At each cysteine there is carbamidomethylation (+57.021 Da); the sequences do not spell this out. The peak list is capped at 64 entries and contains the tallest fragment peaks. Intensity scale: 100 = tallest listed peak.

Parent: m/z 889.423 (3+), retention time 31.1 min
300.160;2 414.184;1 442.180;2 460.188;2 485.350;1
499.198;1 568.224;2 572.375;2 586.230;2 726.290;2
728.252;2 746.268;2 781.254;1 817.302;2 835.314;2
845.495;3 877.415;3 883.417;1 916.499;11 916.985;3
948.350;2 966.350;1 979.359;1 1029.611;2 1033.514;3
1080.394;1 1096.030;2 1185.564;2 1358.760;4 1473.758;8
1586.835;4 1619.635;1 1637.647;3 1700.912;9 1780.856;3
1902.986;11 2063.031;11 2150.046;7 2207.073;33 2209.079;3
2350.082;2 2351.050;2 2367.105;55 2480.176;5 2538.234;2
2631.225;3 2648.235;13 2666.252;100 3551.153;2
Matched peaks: b_3 (300.160), b_4-H2O (442.180), b_4 (460.188), y_4 (485.350), b_5-H2O (499.198), y_5 (572.375), b_6-H2O (586.230), b_7-H2O (746.268), b_8-H2O (817.302), b_8 (835.314), y_7 (845.495), precursor-H2O+++ (883.417), b_9-H2O (948.350), b_9 (966.350), y_9 (1029.611), b_10 (1080.394), y_13 (1358.760), y_14 (1473.758), y_15 (1586.835), b_16-H2O (1619.635), b_16 (1637.647), y_16 (1700.912), y_18 (1902.986), y_19 (2063.031), y_20 (2150.046), y_21 (2207.073), y_22-NH3 (2350.082), y_22 (2367.105), y_23 (2480.176), precursor (2666.252)
Assignment: EGICGSCAMNIDGGNTLACLSPIKK - near certain
Mods: only the fixed ones
Elemental formula: C108H184N32O38S4
Matched intensity: 83%
Bond coverage: 15 of 24
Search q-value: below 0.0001
Order not shown by the fragments: E1-G2, G13-T16, L17-A18, C19-L20, P22-K25

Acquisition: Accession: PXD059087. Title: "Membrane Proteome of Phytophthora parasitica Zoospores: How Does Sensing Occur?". Source organism: Phytophthora nicotianae. The sample: material: zoospore flagella membrane fraction; time: zoospore stage; medium: V8 liquid medium, then 2% water agar for 7 days, zoospores released in water; extract: membrane-enriched (Mem-PER), SDS-PAGE gel band in-gel tryptic digest. Enzyme used for proteolysis: trypsin. Acquisition instrument: timsTOF Pro.